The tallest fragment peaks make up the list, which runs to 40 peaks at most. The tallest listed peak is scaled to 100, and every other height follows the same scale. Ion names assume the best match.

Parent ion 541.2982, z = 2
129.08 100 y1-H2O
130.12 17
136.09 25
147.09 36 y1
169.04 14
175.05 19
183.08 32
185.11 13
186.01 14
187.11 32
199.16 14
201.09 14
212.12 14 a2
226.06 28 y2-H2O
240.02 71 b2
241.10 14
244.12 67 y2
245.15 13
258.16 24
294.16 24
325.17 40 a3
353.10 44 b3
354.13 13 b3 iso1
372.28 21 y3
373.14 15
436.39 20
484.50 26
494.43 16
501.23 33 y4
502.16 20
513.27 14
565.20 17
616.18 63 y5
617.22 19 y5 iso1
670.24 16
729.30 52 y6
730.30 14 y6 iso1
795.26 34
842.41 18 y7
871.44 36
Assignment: (-17.03)-QQILDEKPK (prob. 99%)
Mods: ammonia loss on the N-terminus | Elemental formula: C48H80N12O16 | Monoisotopic mass: 1080.5815 Da | Mass error: +0.3 ppm | Intensity explained: 57% | Measured neutral mass: 1080.582 Da | Order not shown by the fragments: Q1-Q2

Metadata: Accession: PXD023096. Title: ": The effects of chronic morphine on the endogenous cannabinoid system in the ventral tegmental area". Sample organism: Rattus norvegicus. MS/MS acquired on Orbitrap Fusion Lumos. Low-resolution MS/MS; allow 0.5 m/z on fragment masses.